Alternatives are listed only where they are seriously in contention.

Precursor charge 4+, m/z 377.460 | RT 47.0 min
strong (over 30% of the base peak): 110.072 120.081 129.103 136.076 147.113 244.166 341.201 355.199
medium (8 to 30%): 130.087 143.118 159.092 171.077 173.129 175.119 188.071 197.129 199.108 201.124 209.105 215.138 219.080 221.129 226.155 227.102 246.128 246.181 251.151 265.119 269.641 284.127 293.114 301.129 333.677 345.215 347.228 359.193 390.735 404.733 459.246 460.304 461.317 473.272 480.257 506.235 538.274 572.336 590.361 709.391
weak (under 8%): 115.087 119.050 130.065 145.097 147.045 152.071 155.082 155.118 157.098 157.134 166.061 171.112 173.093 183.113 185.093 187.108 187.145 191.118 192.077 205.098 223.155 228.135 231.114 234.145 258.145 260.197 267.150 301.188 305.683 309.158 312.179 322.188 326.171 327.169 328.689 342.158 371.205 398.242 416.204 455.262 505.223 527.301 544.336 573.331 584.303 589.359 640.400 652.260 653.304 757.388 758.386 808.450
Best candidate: AHIHIHVPEGATPK
P(correct): 99%
Mods: none
Intensity explained: 35%
Backbone bonds with an ion: 10 of 13
Organism: Caenorhabditis elegans
Precursor neutral mass: 1505.811 Da
Stretches of unproven order: A1-H2, P8-E9, G10-A11
Fragment matches:
147.113 → y1 +K
244.166 → y2 +P
345.215 → y3 +T
473.272 → y5 +GA
209.105 → b2 +AH
322.188 → b3 +I
459.246 → b4 +H
572.336 → b5 +I
709.391 → b6 +H
355.199 → b6++
404.733 → b7++ +V
129.103 → y1-H2O
130.087 → y1-NH3
226.155 → y2-H2O
398.242 → y4-H2O
455.262 → y5-H2O
228.135 → y5-H2O++
584.303 → y6-H2O
544.336 → a5
284.127 → int PEG
326.171 → int VPE
327.169 → int GATP
110.072 → Imm-H

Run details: The study covers Caenorhabditis elegans and Homo sapiens. The digesting enzyme was trypsin. Instrument and fragmentation method: Q Exactive HF, HCD.